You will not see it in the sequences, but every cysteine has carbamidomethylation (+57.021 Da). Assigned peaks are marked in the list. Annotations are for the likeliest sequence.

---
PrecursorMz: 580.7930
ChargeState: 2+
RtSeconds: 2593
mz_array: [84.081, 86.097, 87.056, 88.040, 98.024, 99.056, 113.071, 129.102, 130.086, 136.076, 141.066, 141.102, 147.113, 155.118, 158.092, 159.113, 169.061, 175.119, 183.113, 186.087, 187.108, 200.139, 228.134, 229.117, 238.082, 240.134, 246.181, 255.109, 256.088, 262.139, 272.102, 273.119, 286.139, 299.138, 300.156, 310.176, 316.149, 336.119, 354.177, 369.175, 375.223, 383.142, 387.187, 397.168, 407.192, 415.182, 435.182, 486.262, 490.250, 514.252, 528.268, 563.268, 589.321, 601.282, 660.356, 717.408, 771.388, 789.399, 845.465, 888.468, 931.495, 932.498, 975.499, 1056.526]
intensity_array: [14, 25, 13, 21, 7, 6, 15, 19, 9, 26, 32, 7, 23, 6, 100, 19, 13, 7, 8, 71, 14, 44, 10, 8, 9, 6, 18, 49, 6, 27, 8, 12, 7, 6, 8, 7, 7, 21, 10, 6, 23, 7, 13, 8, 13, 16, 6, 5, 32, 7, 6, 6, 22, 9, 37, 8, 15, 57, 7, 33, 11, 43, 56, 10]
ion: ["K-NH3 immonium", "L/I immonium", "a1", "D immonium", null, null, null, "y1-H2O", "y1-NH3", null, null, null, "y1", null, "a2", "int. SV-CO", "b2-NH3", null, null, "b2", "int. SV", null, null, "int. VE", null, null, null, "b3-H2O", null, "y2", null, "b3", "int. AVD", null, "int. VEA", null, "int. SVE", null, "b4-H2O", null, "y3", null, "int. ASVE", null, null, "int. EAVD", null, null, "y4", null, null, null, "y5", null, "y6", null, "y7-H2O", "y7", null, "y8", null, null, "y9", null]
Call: NASVEAVDIDK (prob. 99%)
Modified residues: none
Formula: C48H81N13O20
Error: -0.5 ppm
Share of listed intensity explained: 66%
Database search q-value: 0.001
Protein's organism: Segatella baroniae
Measured neutral mass: 1159.571 Da
Specificity: one end was not made by the enzyme

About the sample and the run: The sample comes from Segatella baroniae B14. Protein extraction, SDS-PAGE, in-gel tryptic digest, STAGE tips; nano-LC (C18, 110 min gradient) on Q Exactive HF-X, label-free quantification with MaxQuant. Sample details: strain: B14; material: cells; medium: M2-B. Digestion enzyme: trypsin. Fragmentation mode: HCD.